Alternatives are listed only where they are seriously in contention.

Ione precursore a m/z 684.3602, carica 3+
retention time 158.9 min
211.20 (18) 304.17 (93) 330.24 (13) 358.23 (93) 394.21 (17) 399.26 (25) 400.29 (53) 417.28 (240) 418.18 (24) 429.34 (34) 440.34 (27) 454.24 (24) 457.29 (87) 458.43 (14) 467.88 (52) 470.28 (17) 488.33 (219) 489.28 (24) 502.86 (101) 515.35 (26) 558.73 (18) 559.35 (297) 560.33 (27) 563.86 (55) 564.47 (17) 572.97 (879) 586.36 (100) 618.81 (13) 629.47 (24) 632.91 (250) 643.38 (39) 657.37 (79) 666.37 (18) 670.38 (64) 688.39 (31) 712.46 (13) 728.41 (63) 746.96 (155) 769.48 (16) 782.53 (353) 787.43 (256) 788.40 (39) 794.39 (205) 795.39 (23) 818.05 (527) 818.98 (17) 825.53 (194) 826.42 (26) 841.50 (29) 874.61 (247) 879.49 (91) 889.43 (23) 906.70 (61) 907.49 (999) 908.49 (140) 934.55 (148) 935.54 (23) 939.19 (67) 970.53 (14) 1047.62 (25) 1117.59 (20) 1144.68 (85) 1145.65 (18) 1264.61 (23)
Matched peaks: 304.17 y2 +ER, 417.28 y3 +L, 488.33 y4 +A, 559.35 y5 +A, 688.39 y6 +E, 787.43 y7 +V, 934.55 y8 +F, 467.88 y8++, 1047.62 y9 +L, 1144.68 y10 +P, 572.97 y10++, 629.47 y11++ +I, 515.35 b3 +[TMT6plex]-GID, 643.38 b4 +Q, 794.39 b5 +C[Trioxidation], 907.49 b6 +I, 502.86 b7++ +P, 1117.59 b8 +L, 1264.61 b9 +F, 632.91 b9++, 746.96 b11++ +VE, 782.53 b12++ +A, 818.05 b13++ +A, 874.61 b14++ +L, 939.19 b15++ +E, 399.26 y3-H2O, 670.38 y6-H2O, 563.86 y10-H2O++, 889.43 b6-H2O, 879.49 a6, 418.18 y3 isotope, 489.28 y4 isotope, 560.33 y5 isotope, 788.40 y7 isotope, 795.39 b5 isotope, 908.49 b6 isotope, 935.54 y8 isotope, 1145.65 y10 isotope
Ranked matches: {"[TMT6plex]-GIDQC[Trioxidation]IPLFVEAALER": "90%"}
Mods: a TMT 6/10/11-plex tag on the N-terminus and trioxidation on C5
Error: -1.0 ppm
Matched intensity: 85%
Taxon: Homo sapiens

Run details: Organism of origin: Homo sapiens. The proteins were cleaved with trypsin. These are CID spectra acquired on Orbitrap Fusion Lumos. Fragment masses are of low resolution, good to about 0.5 m/z.